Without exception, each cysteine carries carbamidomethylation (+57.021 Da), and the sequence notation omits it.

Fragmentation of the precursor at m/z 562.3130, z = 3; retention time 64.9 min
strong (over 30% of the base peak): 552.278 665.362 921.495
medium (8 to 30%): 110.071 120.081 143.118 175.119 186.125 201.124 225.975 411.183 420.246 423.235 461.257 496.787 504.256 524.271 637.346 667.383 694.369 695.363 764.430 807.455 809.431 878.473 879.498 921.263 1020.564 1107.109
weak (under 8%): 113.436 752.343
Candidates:
1. LCHLLGINVLEFTR (0.99)
Monoisotopic mass: 1683.9130 Da | Precursor mass error: +2.4 ppm | Matched intensity: 74% | Neutral mass: 1683.917 Da | Order not shown by the fragments: L1-H3, F12-T13
Ions assigned: 110.07 -> imm. H, 120.08 -> imm. F, 175.12 -> y1, 411.18 -> b3, 423.24 -> y3, 461.26 -> b8^2, 524.27 -> b4, 552.28 -> y4, 637.35 -> b5, 665.36 -> y5, 694.37 -> b6, 764.43 -> y6, 807.46 -> b7, 878.47 -> y7, 921.50 -> b8, 1020.56 -> b9

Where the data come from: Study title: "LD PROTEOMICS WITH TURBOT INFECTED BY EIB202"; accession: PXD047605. Organism(s): Scophthalmus maximus. Liver homogenised in sucrose buffer, lipid droplets purified by ultracentrifugation and washing, proteins extracted; 4D label-free LC-MS/MS on Q Exactive HF. Recorded for this sample: material: liver lipid droplets; time: 48 hours post-injection; treatment: PBS injection (control). Digested with trypsin. The fragmentation method was HCD, and the measurements were made on Q Exactive HF.